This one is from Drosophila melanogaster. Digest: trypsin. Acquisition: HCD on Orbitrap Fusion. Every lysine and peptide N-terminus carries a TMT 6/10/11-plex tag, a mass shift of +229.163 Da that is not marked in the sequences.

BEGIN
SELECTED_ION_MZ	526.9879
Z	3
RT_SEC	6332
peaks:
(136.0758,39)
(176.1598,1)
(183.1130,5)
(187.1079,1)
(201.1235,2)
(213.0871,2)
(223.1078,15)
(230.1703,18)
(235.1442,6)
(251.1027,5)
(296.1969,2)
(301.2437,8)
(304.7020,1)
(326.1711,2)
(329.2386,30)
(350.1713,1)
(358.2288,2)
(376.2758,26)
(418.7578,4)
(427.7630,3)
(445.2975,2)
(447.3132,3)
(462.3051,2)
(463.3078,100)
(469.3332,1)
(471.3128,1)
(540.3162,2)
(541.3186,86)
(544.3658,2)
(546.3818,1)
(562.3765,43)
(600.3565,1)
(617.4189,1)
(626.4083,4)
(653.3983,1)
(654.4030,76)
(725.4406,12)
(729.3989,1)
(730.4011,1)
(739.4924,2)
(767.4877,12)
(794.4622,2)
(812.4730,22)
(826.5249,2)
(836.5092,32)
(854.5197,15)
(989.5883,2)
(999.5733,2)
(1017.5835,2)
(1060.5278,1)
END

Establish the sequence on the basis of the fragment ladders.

Precursor m/z 526.9879, charge 3+, neutral mass 1577.942 Da.

The y ladder begins at 19.018 (water plus a proton) and is read from the C-terminus:
y1 376.2758: +357.2580 = K(+229.16)
y2 463.3078: +87.0320 = S
y3 562.3765: +99.0687 = V
y4 725.4406: +163.0641 = Y
y5 812.4730: +87.0324 = S
Remaining mass between the last y ion and MH+: 766.48 = an unread stretch

b ions read from the N-terminal end; the starting point is a proton (1.007):
b1 329.2386: +328.2313 = V with the terminal +229.16
b3 541.3186: +212.0800 = a gap that could be D + P
b4 654.4030: +113.0844 = L/I
b5 767.4877: +113.0847 = L/I
b6 854.5197: +87.0320 = S
b7 1017.5835: +163.0638 = Y
(MH+ - H2O) less the final b ion: 543.36 = a gap that could be K(+229.16) + W

That gives V[212.0800]LLSYVSK; these steps do not settle the rest. Read L as L or I.

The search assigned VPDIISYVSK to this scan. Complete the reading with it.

212.0800 Da is PD, whose residues add up to 212.080.
The whole peptide comes to 1577.943 Da, against 1577.942 measured.

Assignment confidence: 99%
Peak assignments:
- imm. Y, 136.08
- int IS-H2O, 183.11
- int VS, 187.11
- int IS, 201.12
- int PD, 213.09
- int SY-CO, 223.11
- tag ion, 230.17
- int SY, 251.10
- a1, 301.24
- int PDI, 326.17
- b1, 329.24
- int SYV, 350.17
- y1, 376.28
- y2-H2O, 445.30
- y2, 463.31
- b3, 541.32
- y3-H2O, 544.37
- y3, 562.38
- a4, 626.41
- b4, 654.40
- y4, 725.44
- a5, 739.49
- b5, 767.49
- y5-H2O, 794.46
- y5, 812.47
- a6, 826.52
- b6-H2O, 836.51
- b6, 854.52
- a7, 989.59
- b7-H2O, 999.57
- b7, 1017.58